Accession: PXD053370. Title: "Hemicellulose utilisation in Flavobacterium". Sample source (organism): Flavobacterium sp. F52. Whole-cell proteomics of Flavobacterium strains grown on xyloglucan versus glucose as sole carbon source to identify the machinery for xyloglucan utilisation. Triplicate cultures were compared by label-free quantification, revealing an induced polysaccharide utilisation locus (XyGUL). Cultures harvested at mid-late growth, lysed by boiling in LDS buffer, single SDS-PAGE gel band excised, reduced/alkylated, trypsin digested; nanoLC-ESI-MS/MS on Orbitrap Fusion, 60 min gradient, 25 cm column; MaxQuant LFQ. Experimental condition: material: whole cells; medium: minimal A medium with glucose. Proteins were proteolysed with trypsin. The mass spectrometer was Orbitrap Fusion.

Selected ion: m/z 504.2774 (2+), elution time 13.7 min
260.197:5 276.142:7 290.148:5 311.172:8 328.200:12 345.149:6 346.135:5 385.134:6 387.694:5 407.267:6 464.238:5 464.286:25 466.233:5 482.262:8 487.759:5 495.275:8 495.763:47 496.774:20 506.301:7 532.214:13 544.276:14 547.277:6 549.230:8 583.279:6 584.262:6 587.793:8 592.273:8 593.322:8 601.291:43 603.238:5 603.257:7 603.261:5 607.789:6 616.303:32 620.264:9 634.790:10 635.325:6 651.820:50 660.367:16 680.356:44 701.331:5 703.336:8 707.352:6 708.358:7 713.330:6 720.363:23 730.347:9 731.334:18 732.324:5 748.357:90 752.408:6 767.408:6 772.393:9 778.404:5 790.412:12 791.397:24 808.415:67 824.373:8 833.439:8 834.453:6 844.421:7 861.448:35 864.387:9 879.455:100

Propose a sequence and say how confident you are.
{"KAQSEGFIK": 0.99}

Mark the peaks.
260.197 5 y2+
276.142 7 none
290.148 5 none
311.172 8 b3-NH3+
328.200 12 b3+
345.149 6 none
346.135 5 none
385.134 6 none
387.694 5 none
407.267 6 y3+
464.238 5 none
464.286 25 y4+
466.233 5 none
482.262 8 none
487.759 5 none
495.275 8 p-H2O++
495.763 47 p-NH3++
496.774 20 none
506.301 7 none
532.214 13 none
544.276 14 b5+
547.277 6 none
549.230 8 none
583.279 6 b6-H2O+
584.262 6 b6-NH3+
587.793 8 none
592.273 8 none
593.322 8 y5+
601.291 43 b6+
603.238 5 none
603.257 7 none
603.261 5 none
607.789 6 none
616.303 32 none
620.264 9 none
634.790 10 none
635.325 6 none
651.820 50 none
660.367 16 none
680.356 44 y6+
701.331 5 none
703.336 8 none
707.352 6 none
708.358 7 none
713.330 6 none
720.363 23 a7+
730.347 9 b7-H2O+
731.334 18 b7-NH3+
732.324 5 none
748.357 90 b7+
752.408 6 none
767.408 6 none
772.393 9 none
778.404 5 none
790.412 12 y7-H2O+
791.397 24 y7-NH3+
808.415 67 y7+
824.373 8 none
833.439 8 none
834.453 6 none
844.421 7 b8-NH3+
861.448 35 b8+
864.387 9 none
879.455 100 y8+

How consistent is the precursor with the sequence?
Calc. m/z 504.2796, error -4.5 ppm.

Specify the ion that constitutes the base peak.
The m/z 879.455 peak is y8+, meaning the last 8 residues (AQSEGFIK), charge 1+.

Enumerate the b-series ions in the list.
b3, b5, b6, b7 and b8.